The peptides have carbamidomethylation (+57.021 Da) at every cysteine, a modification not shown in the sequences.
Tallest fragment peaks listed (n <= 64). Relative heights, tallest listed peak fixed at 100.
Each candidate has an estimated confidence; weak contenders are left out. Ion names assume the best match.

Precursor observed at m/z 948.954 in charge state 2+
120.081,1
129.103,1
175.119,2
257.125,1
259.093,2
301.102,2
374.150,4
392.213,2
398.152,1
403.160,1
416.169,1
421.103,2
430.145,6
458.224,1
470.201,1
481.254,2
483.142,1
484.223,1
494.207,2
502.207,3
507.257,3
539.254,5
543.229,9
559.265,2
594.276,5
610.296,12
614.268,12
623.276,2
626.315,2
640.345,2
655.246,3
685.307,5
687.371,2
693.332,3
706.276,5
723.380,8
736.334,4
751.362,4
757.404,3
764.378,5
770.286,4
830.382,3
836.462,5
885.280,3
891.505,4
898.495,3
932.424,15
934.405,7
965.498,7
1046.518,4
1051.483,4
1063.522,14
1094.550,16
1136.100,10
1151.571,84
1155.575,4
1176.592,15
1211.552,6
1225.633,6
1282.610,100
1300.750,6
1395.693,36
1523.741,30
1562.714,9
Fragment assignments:
mz,ion
175.119,y1
257.125,int(QQ)
259.093,int(EE)
374.150,b3
502.207,b4
539.254,y4
610.296,y5
723.380,y6
836.462,y7
965.498,y8
1094.550,y9
1151.571,y10
1282.610,y11
1395.693,y12
1523.741,y13
Leading candidate: NMQQLMGEELLASYNR
ID confidence: almost certain
Elemental formula: C79H129N23O27S2
Intensity explained: 59%
Neutral mass: 1895.893 Da
Residues the ladder does not order: N1-Q3, S13-N15
Apparently also in the isolation window: VGEAGLLSVDCSEAGPGALGLEAVSDSGTK (3+, m/z 949.46): y4 392.213, y6 594.276, y8 764.378, y11 1063.522

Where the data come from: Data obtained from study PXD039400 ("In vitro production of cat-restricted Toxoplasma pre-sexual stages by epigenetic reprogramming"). The study covers Homo sapiens and Toxoplasma gondii RH. Enzymatic digestion was performed using trypsin. Note that the instrument was Q Exactive HF.